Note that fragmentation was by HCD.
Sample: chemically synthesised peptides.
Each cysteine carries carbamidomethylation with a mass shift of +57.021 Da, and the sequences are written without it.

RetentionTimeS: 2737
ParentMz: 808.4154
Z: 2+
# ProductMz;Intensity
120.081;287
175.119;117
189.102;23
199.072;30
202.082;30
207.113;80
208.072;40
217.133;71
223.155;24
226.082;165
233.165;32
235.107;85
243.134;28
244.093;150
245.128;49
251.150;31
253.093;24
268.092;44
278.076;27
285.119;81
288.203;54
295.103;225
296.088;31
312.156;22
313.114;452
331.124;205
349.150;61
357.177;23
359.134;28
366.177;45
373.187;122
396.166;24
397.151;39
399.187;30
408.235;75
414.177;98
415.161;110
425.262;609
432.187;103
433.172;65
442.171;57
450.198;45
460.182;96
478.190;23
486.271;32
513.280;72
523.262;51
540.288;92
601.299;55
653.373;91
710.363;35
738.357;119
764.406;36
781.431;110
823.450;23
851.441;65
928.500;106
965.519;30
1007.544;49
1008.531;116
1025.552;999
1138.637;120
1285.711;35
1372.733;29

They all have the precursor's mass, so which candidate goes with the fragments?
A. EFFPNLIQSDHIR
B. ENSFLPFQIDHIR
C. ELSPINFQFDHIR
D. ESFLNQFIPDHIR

Option B, ENSFLPFQIDHIR. Number of matched b and y ions: 4 for A, 15 for B, 5 for C and 6 for D.

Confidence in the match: secure, 99%
Annotated peaks:
175.12: y1
288.20: y2
425.26: y3
540.29: y4
653.37: y5
781.43: y6
928.50: y7
1025.55: y8
513.28: y8++
1138.64: y9
1285.71: y10
1372.73: y11
244.09: b2
331.12: b3
478.19: b4
408.24: y3-NH3
523.26: y4-NH3
764.41: y6-NH3
1007.54: y8-H2O
1008.53: y8-NH3
226.08: b2-H2O
313.11: b3-H2O
460.18: b4-H2O
450.20: a4
202.08: NS internal
207.11: SF-CO internal
217.13: PF-CO internal
223.16: HI-CO internal
235.11: SF internal
245.13: PF internal
251.15: HI internal
253.09: DH internal
349.15: NSF internal
357.18: QID internal
366.18: IDH internal
373.19: PFQ internal
486.27: LPFQ internal
601.30: PFQID internal
738.36: PFQIDH internal
120.08: imm F